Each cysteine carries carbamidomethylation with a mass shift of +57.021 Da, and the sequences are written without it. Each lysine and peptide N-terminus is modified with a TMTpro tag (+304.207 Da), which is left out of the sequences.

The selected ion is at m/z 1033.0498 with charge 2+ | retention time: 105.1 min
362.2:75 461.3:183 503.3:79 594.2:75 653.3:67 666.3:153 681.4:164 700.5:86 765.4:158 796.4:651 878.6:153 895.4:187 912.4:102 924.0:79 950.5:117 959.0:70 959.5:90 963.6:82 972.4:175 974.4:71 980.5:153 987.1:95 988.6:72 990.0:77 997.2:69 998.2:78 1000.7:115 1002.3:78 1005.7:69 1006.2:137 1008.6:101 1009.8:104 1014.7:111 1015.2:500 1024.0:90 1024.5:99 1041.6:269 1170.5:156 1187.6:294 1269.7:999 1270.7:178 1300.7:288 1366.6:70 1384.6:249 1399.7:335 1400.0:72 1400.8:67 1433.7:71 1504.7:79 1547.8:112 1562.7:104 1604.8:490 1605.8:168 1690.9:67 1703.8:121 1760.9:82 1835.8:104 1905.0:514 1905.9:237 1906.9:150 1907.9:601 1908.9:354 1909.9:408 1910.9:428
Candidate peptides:
1. GVGYDVEYLVYQISR | secure, 99%
Molecular formula: C89[13C]7H146N20[15N]2O28
Calculated mass: 2064.0852 Da
Mass error: -0.1 ppm
Cleavages seen: 12 of 14
Taxon: Streptomyces formicae
Order not shown by the fragments: I13-R15
Annotation: 362.2 (b1) | 461.3 (b2) | 503.3 (y4) | 653.3 (a4) | 666.3 (y5) | 681.4 (b4) | 765.4 (y6) | 796.4 (b5) | 878.6 (y7) | 895.4 (b6) | 1024.0 (precursor-H2O^2) | 1041.6 (y8) | 1170.5 (y9) | 1187.6 (b8) | 1269.7 (y10) | 1270.7 (y10 M+1) | 1300.7 (b9) | 1366.6 (y11-H2O) | 1384.6 (y11) | 1399.7 (b10) | 1547.8 (y12) | 1562.7 (b11) | 1604.8 (y13) | 1605.8 (y13 M+1) | 1690.9 (b12) | 1703.8 (y14)

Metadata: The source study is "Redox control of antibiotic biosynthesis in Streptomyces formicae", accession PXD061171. The material is from Streptomyces formicae. Sample conditions: material: whole-cell biomass; medium: SFM agar; time: 5 days growth. Peptides were generated by digestion with trypsin. The instrument in this experiment was Orbitrap Eclipse; ions were fragmented by CID. Fragment masses are of low resolution, good to about 0.5 m/z.